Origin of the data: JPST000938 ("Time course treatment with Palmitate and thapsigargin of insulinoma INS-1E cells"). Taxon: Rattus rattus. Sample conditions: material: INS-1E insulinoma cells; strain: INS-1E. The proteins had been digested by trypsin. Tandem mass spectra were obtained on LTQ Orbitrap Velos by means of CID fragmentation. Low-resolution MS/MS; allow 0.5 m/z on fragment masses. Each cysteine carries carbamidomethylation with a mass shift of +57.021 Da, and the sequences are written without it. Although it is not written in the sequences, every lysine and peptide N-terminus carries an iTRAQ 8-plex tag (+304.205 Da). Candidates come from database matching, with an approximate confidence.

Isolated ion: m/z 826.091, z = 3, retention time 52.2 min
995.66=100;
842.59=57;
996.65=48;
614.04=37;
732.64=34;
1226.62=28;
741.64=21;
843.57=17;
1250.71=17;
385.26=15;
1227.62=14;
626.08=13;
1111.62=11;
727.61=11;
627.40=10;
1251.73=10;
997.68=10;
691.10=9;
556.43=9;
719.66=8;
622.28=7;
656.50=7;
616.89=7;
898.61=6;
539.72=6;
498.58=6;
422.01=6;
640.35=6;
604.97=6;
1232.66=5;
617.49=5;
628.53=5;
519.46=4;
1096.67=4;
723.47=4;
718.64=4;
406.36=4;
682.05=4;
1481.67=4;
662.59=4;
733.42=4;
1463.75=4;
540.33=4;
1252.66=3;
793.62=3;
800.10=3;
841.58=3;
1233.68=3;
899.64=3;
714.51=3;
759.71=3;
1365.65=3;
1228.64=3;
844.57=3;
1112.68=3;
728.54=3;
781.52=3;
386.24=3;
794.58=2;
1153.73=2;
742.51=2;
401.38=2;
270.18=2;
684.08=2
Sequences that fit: {"TLHADPGDDPGTPSPSPEIIR": "confident, 99%"}
Mods: only the fixed ones
Theoretical neutral mass: 2475.2548 Da
Share of listed intensity explained: 72%
Bonds covered: 14 of 20
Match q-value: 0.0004
Measured neutral mass: 2475.251 Da
Order taken from the database: P6-D8, S14-P15, P17-E18, I19-R21
Ions assigned:
  995.66 y9+
  842.59 b5+
  614.04 b9++
  732.64 b12-H2O++ or y14-NH3++
  1226.62 b9+
  741.64 b12++
  843.57 b5+ isotope
  1250.71 y12+
  1227.62 b9+ isotope
  626.08 y12++
  1111.62 b8+
  727.61 b4+
  627.40 y5+
  1251.73 y12+ isotope
  691.10 b11++
  556.43 b8++
  656.50 b3+
  616.89 y12-H2O++
  898.61 y8+
  422.01 b5++
  519.46 b2+
  1096.67 y10+
  406.36 b1+
  1481.67 b12+
  662.59 b10++
  793.62 y7-H2O+
  899.64 y8+ isotope
  714.51 y6+
  1365.65 y13+
  1112.68 b8+ isotope
  728.54 b4+ isotope
  1153.73 y11+
  401.38 y3+